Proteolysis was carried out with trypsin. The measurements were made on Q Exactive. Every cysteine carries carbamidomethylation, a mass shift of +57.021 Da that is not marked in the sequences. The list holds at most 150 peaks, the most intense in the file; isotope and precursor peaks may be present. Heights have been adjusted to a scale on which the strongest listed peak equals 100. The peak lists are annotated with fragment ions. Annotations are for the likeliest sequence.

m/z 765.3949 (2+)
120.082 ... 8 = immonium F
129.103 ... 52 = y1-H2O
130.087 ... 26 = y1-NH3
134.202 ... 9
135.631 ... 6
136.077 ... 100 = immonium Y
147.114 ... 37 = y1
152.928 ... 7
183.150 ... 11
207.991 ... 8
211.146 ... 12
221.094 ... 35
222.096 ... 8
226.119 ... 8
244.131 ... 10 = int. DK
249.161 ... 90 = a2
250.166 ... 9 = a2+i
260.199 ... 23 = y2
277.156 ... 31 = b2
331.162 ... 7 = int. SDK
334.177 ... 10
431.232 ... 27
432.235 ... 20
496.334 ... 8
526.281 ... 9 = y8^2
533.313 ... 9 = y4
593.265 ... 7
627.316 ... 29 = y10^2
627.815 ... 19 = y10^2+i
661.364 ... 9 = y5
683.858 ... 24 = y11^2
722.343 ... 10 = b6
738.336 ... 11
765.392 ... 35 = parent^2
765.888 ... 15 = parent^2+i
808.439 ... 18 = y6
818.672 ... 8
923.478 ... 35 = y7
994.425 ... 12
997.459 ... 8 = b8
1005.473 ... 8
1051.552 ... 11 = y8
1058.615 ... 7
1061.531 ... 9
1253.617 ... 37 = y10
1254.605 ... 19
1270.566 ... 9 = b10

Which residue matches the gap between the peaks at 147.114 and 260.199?
The step is 113.085; leucine or isoleucine (L/I) has residue mass 113.084 and matches it.

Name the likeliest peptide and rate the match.
* YLSDKDFQCLIK [0.99]

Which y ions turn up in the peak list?
y1, y2, y4, y5, y6, y7, y8, y10 and y11.

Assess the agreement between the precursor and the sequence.
theoretical_mz=765.3871; error=+10.2 ppm.